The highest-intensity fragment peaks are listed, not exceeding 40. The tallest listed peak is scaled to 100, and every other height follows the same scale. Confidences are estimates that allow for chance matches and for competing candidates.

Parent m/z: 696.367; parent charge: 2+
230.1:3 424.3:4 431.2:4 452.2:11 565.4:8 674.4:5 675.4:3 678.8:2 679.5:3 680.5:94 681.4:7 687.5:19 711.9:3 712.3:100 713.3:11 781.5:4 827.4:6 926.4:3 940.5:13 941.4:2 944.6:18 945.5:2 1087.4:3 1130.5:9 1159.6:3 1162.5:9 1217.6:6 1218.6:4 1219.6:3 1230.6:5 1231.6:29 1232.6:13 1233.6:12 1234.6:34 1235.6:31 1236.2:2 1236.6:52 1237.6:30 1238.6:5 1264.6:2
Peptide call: [TMTpro]-FIDTYWSR [very high, 99%]
Modified residues: a TMTpro tag on the N-terminus; Molecular formula: C60[13C]7H95N13[15N]2O17; Cleavages seen: 7 of 7; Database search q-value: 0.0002; Stretches of unproven order: none
Peak annotations: 712.3 y5, 680.5 b3, 687.5 precursor-18^2+, 944.6 b5, 940.5 y7, 713.3 y5 13C, 452.2 b1, 1130.5 b6, 565.4 b2, 681.4 b3 13C, 1217.6 b7, 827.4 y6, 431.2 y3-17, 781.5 b4, 424.3 a1, 1218.6 b7 13C, 926.4 b5-18, 945.5 b5 13C, 941.4 y7 13C

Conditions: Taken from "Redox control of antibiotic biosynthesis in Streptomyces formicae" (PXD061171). Sample source (organism): Streptomyces formicae. The proteins had been digested by trypsin. Fragmentation by CID; spectra measured on Orbitrap Eclipse. MS2 resolution: low (0.5 m/z tolerance).